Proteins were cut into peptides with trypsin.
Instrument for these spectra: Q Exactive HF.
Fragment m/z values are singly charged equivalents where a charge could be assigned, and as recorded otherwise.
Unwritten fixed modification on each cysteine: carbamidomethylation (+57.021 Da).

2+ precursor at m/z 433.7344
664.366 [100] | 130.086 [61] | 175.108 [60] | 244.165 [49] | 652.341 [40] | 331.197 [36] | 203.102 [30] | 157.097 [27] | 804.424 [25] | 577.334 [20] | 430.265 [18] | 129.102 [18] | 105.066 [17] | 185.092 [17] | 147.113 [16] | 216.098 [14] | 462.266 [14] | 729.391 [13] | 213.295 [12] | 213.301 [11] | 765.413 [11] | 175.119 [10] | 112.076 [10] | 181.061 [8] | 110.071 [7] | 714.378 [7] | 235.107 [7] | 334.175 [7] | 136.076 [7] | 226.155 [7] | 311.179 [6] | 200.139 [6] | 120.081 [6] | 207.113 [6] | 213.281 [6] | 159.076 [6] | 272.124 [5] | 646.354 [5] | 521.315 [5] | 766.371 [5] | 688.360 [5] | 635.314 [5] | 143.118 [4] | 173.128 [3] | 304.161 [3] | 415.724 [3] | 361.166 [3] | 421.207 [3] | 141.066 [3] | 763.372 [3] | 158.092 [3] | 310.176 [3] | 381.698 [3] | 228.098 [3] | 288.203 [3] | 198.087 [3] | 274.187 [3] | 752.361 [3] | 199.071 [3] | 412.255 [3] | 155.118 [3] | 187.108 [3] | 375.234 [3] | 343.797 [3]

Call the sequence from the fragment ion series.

Neutral mass 865.454 Da (precursor m/z 433.7344, 2+).

Start at 19.018 (water plus a proton) and follow the y series from the C-terminus:
y1 147.113: +128.095 = K
y2 244.165: +97.052 = P
y3 331.197: +87.032 = S
y4 430.265: +99.068 = V
y5 577.334: +147.069 = F
y6 664.366: +87.032 = S
y7 765.413: +101.047 = T
Delta mass, final y ion to intact peptide (MH+): 101.05 = T

The assignment is TTSFVSPK, and calculation gives its mass as 865.455 Da.

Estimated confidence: 0.99
Peak labels:
y1	147.113
y2	244.165
y3	331.197
y4	430.265
y5	577.334
y6	664.366
y7	765.413
b2	203.102
y1-H2O	129.102
y1-NH3	130.086
y2-H2O	226.155
y4-H2O	412.255
y6-H2O	646.354
b2-H2O	185.092
b3-H2O	272.124
a2	175.108
internal VS	187.108
internal SF-CO	207.113
internal SF	235.107
internal SFV	334.175
internal SFVS	421.207
Imm-F	120.081